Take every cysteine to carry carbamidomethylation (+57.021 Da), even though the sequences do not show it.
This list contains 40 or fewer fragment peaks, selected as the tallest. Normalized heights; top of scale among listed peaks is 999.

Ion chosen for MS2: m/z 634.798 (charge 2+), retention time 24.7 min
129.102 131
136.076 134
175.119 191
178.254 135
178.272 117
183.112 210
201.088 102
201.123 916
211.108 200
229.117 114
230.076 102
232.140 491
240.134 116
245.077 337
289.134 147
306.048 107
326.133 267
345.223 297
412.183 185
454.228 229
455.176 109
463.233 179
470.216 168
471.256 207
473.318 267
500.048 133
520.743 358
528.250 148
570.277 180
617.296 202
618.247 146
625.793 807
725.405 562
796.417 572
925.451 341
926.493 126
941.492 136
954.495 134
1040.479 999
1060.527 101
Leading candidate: EVDEYCKIGR (confidence 0.99)
Mods: only the fixed ones
Elemental formula: C53H85N15O19S
Calculated monoisotopic mass: 1267.5867 Da
Share of listed intensity explained: 69%
Bonds covered: 8 of 9
From protein: Sorbitol dehydrogenase (Sord, Q64442)
Position in protein: 101-110
Protein's organism: Mus musculus
Observed mass: 1267.581 Da
Peak labels:
136.08 immonium Y
175.12 y1
201.12 a2
211.11 b2-H2O
229.12 b2
232.14 y2
245.08 DE internal
289.13 CK internal
326.13 b3-H2O
345.22 y3
454.23 y7-H2O++
455.18 b4-H2O
463.23 y7++
473.32 y4
520.74 y8++
570.28 y9++
625.79 precursor-H2O++
796.42 y6
925.45 y7
1040.48 y8

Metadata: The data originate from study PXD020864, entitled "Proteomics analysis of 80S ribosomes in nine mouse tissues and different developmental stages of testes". The sample derives from Mus musculus. Sample conditions: material: liver; time: adult; extract: 80S ribosome (monosome) proteins. enzyme=trypsin. Acquisition: HCD on Orbitrap Fusion Lumos.